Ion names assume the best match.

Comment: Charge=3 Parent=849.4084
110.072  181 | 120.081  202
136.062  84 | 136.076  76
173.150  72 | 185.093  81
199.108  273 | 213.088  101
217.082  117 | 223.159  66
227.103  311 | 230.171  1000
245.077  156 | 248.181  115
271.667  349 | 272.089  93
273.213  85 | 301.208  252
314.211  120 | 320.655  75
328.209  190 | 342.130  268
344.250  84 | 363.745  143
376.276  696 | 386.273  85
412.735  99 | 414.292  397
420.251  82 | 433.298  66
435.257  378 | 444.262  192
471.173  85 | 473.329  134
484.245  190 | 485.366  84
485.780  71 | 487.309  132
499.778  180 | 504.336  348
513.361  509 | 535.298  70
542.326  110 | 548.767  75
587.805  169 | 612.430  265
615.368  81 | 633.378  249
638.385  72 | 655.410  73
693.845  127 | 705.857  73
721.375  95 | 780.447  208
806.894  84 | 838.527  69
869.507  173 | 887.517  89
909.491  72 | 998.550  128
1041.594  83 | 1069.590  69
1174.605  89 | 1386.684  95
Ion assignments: [(376.28, "y1+ +K[TMT6plex]"), (504.34, "y2+ +Q"), (633.38, "y3+ +E"), (780.45, "y4+ +F"), (909.49, "y5+ +E"), (386.27, "b1+ +[TMT6plex]-R"), (320.66, "b3++ +SS[Phospho]"), (484.25, "b6++ +LVD"), (548.77, "b7++ +E"), (487.31, "y2-NH3+"), (615.37, "y3-H2O+"), (542.33, "b3-H3PO4+"), (271.67, "b3-H3PO4++"), (655.41, "b4-H3PO4+"), (328.21, "b4-H3PO4++"), (869.51, "b6-H3PO4+"), (435.26, "b6-H3PO4++"), (998.55, "b7-H3PO4+"), (499.78, "b7-H3PO4++"), (1069.59, "b8-H3PO4+"), (535.30, "b8-H3PO4++"), (705.86, "b11-H3PO4++"), (342.13, "PED internal"), (471.17, "PEDE internal"), (120.08, "imm. F"), (230.17, "tag ion")]
Likeliest peptide: [TMT6plex]-RSS[Phospho]LVDEAPEDEEFEQK[TMT6plex] (65%); [TMT6plex]-RS[Phospho]SLVDEAPEDEEFEQK[TMT6plex] (35%)
The fragments leave the site open.
Observed mass: 2545.203 Da

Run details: Origin (species): Mus musculus. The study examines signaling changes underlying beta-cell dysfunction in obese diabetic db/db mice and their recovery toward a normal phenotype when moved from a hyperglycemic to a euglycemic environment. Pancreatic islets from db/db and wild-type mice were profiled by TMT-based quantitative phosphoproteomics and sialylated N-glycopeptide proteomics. Sample details: strain: C57BL/6J; material: pancreatic islets.